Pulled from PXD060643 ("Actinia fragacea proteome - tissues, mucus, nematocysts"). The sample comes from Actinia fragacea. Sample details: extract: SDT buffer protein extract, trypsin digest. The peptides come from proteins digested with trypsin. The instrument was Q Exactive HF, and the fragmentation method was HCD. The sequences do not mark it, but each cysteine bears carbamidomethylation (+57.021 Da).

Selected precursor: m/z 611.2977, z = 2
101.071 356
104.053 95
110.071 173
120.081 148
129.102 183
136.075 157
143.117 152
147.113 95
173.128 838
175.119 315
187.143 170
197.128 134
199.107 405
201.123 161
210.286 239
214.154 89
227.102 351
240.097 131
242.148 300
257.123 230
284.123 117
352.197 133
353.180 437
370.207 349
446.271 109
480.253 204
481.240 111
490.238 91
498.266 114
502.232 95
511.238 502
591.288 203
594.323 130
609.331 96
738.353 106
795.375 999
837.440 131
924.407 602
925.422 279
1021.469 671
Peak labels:
* 120.081 = immonium F
* 173.128 = a2
* 175.119 = y1
* 199.107 = int PE-CO
* 201.123 = b2
* 227.102 = int PE
* 284.123 = int PEG
* 490.238 = y3
* 502.232 = y8-H2O^2
* 511.238 = y8^2
* 591.288 = y4
* 738.353 = y5
* 795.375 = y6
* 1021.469 = y8
Match: SLPEGFTWER
Confidence: firm, 99%
Bond coverage: 6 of 9
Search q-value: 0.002
Observed mass: 1220.581 Da
Residues the ladder does not order: S1-L2, P3-E4, W8-E9